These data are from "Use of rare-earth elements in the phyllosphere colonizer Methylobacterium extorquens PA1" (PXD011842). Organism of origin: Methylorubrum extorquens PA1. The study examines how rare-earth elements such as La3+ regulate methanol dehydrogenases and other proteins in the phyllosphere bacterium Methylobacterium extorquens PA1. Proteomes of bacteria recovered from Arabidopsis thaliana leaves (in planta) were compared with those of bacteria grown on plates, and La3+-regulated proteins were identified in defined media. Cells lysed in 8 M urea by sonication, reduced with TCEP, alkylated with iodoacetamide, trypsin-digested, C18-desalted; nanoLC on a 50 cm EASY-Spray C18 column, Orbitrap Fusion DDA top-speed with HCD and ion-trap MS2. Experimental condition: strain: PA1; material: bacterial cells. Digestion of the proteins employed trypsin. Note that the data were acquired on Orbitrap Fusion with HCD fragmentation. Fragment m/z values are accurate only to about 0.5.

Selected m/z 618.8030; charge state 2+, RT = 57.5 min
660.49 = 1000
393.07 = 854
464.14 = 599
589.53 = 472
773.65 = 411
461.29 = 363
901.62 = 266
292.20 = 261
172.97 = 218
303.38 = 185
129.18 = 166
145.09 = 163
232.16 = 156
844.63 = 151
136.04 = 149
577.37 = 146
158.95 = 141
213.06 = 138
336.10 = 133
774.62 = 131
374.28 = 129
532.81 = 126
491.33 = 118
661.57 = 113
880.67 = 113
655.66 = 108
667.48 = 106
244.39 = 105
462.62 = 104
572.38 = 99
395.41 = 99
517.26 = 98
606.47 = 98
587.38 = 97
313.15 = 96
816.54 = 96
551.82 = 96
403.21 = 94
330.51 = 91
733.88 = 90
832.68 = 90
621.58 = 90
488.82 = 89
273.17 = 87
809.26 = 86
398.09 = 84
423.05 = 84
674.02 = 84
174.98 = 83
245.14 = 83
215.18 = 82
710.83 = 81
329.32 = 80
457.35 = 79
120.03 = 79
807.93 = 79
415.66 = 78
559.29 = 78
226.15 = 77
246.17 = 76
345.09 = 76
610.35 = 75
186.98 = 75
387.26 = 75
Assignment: [+43.0058]-EYGALAQSAAGR
Confidence in the match: 90%
Lower-ranked matches: none
PTMs: carbamylation on the N-terminus
Chemical formula: C51H81N17O19
Calculated monoisotopic mass: 1235.5895 Da
Matched intensity: 60%
Bond coverage: 10 of 11
Observed mass: 1235.591 Da
Stretches of unproven order: G11-R12
Assignments: Y immonium (136.04); a1 (145.09); b1 (172.97); y2-NH3 (215.18); y2 (232.16); y3 (303.38); b2 (336.10); y4 (374.28); y8++ (387.26); b3 (393.07); y9++ (423.05); y5 (461.29); b4 (464.14); b5-H2O (559.29); y6-NH3 (572.38); b5 (577.37); y6 (589.53); y7 (660.49); y7 isotope (661.57); y8 (773.65); y8 isotope (774.62); y9 (844.63); y10 (901.62)